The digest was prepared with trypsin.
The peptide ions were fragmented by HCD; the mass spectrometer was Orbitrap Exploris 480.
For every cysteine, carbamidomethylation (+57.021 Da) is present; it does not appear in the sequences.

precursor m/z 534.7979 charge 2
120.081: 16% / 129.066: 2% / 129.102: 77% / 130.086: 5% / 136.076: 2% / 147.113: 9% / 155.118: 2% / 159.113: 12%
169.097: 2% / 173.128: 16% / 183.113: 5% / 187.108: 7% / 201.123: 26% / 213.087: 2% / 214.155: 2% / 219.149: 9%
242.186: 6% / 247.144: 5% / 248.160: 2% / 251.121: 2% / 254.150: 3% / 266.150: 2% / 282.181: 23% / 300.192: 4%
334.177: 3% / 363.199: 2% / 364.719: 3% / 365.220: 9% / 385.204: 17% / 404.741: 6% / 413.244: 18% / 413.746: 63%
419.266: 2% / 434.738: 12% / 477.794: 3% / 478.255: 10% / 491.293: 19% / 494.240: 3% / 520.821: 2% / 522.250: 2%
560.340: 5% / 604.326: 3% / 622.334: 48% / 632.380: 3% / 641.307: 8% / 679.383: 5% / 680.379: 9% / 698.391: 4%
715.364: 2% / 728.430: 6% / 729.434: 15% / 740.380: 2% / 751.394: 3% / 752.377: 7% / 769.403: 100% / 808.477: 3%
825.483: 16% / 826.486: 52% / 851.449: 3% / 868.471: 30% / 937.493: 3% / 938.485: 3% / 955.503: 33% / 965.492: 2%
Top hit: LSVFMSRTK
ID confidence: 99%
PTMs: none
Explained intensity: 66%
Bonds covered: 7 of 8
Measured neutral mass: 1067.581 Da
Termini: one end was not made by the enzyme
Explained peaks: immonium F 120.081; y1-H2O 129.102; y1-NH3 130.086; y1 147.113; int. SV-CO 159.113; int. SV-H2O 169.097; a2 173.128; b2-H2O 183.113; int. SV 187.108; b2 201.123; int. VF-CO 219.149; int. VF 247.144; y2 248.160; b3-H2O 282.181; b3 300.192; int. SVF 334.177; y6++ 385.204; y7++ 434.738; y8++ 478.255; y4 491.293; int. FMSR 522.250; y5-H2O 604.326; y5 622.334; y6-H2O 751.394; y6-NH3 752.377; y6 769.403; y7-NH3 851.449; y7 868.471; y8-H2O 937.493; y8-NH3 938.485; y8 955.503